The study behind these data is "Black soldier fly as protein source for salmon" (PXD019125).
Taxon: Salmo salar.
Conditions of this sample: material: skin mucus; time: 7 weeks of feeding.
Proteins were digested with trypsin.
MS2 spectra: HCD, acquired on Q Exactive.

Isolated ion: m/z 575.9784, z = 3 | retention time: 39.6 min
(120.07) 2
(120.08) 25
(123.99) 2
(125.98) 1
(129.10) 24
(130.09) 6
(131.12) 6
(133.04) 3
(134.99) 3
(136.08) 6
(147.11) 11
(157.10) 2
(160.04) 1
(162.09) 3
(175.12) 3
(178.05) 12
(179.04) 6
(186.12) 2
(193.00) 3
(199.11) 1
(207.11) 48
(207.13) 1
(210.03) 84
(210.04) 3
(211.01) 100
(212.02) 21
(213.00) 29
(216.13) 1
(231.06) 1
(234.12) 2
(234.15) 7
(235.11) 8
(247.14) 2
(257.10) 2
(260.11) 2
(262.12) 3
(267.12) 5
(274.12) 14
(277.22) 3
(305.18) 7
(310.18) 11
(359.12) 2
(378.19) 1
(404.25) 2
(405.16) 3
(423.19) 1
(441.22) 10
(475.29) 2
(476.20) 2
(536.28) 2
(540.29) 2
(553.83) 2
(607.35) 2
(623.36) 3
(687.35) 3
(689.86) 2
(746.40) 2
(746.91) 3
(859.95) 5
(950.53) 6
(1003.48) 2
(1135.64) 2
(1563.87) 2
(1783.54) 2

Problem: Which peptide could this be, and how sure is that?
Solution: SFLDQGKTLNFAVASK - confident

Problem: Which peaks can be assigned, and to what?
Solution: immonium F (120.08); y1-H2O (129.10); y1-NH3 (130.09); y1 (147.11); a2 (207.11); y2-H2O (216.13); y2 (234.15); b2 (235.11); y3 (305.18); y4 (404.25); y5 (475.29); y12-H2O++ (623.36); y13++ (689.86); y14++ (746.40); y9 (950.53); y11 (1135.64)

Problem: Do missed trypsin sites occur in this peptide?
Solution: 1 in total, after K7.

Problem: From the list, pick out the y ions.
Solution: y1, y2, y3, y4, y5, y9, y11, y13 and y14.

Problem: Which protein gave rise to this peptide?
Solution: Protein disulfide-isomerase (pdia3, D0QEL0), residues 278 to 293.

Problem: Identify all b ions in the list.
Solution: b2.